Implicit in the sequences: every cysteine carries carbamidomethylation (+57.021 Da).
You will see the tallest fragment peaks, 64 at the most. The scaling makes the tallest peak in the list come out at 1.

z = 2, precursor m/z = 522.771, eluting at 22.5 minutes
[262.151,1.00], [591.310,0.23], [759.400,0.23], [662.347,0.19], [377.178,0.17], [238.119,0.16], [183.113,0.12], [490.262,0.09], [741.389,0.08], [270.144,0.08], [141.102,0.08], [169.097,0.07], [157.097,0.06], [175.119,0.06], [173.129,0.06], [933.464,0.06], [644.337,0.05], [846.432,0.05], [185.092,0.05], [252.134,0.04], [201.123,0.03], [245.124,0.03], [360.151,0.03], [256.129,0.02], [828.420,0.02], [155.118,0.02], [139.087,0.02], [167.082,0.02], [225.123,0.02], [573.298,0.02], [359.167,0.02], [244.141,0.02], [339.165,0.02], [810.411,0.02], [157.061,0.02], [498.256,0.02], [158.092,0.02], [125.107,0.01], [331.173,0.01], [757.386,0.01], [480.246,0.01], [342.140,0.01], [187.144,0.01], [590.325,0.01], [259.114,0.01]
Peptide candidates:
#1 GVEVDPSVSR (prob. 90%)
Elemental formula: C43H73N13O17
Share of listed intensity explained: 47%
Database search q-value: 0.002
Protein: Nephrocystin-1 (Nphp1, Q9QY53)
Species: Mus musculus
Fragment annotation: b2-H2O = 139.087, b2 = 157.097, y1-NH3 = 158.092, internal PS-H2O = 167.082, y1 = 175.119, internal PS = 185.092, y2-H2O = 244.141, y2-NH3 = 245.124, y2 = 262.151, y7-H2O = 741.389, y7 = 759.400

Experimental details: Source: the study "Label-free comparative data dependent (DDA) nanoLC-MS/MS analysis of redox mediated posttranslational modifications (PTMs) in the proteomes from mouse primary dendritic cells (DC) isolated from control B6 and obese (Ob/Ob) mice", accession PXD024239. The biological source of the sample is Mus musculus. Cleaved with trypsin. Instrument | Q Exactive HF.